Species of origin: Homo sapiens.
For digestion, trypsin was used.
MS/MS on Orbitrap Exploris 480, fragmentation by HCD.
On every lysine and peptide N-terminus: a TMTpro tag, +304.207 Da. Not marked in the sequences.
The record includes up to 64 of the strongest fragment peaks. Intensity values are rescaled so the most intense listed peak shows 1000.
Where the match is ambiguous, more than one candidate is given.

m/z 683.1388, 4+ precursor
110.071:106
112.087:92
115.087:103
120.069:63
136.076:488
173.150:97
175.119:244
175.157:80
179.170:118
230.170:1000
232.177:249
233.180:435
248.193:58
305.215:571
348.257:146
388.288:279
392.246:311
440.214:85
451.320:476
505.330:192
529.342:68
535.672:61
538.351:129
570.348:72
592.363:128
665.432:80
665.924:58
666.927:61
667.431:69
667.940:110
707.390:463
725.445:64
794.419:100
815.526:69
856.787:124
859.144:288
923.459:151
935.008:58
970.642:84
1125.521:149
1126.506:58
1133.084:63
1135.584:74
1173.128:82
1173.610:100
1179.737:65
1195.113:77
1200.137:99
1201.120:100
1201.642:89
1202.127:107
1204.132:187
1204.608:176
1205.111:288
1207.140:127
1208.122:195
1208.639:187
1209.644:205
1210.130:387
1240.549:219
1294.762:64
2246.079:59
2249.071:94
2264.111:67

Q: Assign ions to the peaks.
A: 451.32 is y(1) +K, 535.67 is y(6)+++, 392.25 is b(1) +S, 505.33 is b(2) +L, 592.36 is b(3) +S, 707.39 is b(4) +D, 794.42 is b(5) +S, 923.46 is b(6) +E, 1125.52 is b(8) +SD, 1240.55 is b(9) +D, 305.22 is tag ion

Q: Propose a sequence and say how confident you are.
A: SLSDSESDDSKSKK
How sure: confident

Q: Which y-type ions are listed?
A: y1 and y6.

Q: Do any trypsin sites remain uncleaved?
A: Yes; the enzyme missed 2, after K11 and K13.